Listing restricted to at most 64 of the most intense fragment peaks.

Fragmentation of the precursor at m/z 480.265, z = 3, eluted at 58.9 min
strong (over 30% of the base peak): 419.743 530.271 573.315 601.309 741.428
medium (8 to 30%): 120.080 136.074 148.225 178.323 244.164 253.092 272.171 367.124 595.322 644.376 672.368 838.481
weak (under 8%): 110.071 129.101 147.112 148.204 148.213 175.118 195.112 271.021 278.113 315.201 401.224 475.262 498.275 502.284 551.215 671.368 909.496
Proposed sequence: RPFEAPPS[-18.0106]LFAPK - 85%
Modified residues: dehydration on S8; Chemical formula: C70H103N17O16; Explained intensity: 69%; Order not shown by the fragments: R1-F3, S8-F10
Fragment annotation: immonium F = 120.08, y1-H2O = 129.10, y1 = 147.11, int(PP) = 195.11, y2 = 244.16, y3 = 315.20, b3 = 401.22, y8++ = 419.74, b4 = 530.27, a5 = 573.32, int(PPS[-18.0106]LFA) = 595.32, b5 = 601.31, y6 = 644.38, y7 = 741.43, y8 = 838.48

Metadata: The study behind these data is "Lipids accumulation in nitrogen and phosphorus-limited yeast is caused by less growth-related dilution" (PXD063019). Species listed for the study: Yarrowia lipolytica and Rhodotorula toruloides. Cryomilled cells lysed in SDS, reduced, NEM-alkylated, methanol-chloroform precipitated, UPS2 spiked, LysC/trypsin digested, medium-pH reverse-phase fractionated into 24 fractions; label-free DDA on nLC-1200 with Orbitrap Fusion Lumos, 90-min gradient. Experimental condition: strain: IFO0880; material: cells; method: label-free data-dependent acquisition, Orbitrap Fusion Lumos. Peptides were produced with trypsin as the protease. For these spectra the fragmentation method was HCD.